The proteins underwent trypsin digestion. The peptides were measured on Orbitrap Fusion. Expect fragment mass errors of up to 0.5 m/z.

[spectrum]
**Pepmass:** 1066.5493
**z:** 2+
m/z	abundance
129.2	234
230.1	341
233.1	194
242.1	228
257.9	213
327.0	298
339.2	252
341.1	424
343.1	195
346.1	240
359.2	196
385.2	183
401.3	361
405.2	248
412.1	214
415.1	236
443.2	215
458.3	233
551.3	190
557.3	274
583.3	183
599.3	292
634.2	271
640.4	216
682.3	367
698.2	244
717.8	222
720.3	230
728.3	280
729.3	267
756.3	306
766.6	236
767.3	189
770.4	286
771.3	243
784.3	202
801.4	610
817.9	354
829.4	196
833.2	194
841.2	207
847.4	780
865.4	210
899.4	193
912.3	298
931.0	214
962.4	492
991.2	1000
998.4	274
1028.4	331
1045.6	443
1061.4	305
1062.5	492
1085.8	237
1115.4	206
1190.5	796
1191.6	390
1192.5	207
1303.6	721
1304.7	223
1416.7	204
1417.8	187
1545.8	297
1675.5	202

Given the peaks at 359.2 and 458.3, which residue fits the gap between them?
The difference is 99.1, which corresponds to valine (V), residue mass 99.1.

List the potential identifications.
- TKEVEEIIEVDAC(cam)LVATGR (0.99)

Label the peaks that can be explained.
230.1 -> b2, 341.1 -> b3-H2O, 359.2 -> b3, 458.3 -> b4, 599.3 -> y6-NH3, 698.2 -> b6-H2O, 801.4 -> a7, 829.4 -> b7, 847.4 -> y8, 962.4 -> y9, 1061.4 -> y10, 1190.5 -> y11, 1191.6 -> y11 iso1, 1303.6 -> y12, 1304.7 -> y12 iso1, 1416.7 -> y13, 1417.8 -> y13 iso1, 1545.8 -> y14